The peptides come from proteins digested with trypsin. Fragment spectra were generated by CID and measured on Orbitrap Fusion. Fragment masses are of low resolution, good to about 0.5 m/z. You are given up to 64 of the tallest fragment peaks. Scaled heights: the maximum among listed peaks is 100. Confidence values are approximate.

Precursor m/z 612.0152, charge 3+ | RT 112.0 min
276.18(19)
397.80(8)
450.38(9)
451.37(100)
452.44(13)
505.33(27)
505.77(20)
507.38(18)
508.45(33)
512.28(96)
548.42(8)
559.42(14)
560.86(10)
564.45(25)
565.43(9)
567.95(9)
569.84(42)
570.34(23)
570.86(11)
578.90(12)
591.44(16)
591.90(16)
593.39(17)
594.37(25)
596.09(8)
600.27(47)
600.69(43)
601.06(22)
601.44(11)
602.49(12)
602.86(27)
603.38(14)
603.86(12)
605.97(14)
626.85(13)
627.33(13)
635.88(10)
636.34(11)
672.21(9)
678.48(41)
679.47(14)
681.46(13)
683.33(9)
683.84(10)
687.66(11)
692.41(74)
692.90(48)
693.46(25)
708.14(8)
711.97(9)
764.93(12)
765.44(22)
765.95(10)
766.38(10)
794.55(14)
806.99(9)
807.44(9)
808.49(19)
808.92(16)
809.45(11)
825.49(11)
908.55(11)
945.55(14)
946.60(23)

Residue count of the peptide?
Number of residues: 10.

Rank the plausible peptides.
{"(itraq8)-TFQINTFNLK(itraq8)": "firm"}

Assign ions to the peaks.
y(1) at 451.37, y(1) 13C at 452.44, b(6)^2 at 505.33, y(2) at 564.45, y(2) 13C at 565.43, b(7)-18^2 at 569.84, b(7)^2 at 578.90, b(8)^2 at 635.88, y(3) at 678.48, y(3) 13C at 679.47, b(3) at 681.46, b(9)^2 at 692.41, b(4) at 794.55, y(4) at 825.49, b(5) at 908.55

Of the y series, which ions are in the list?
y1, y2, y3 and y4.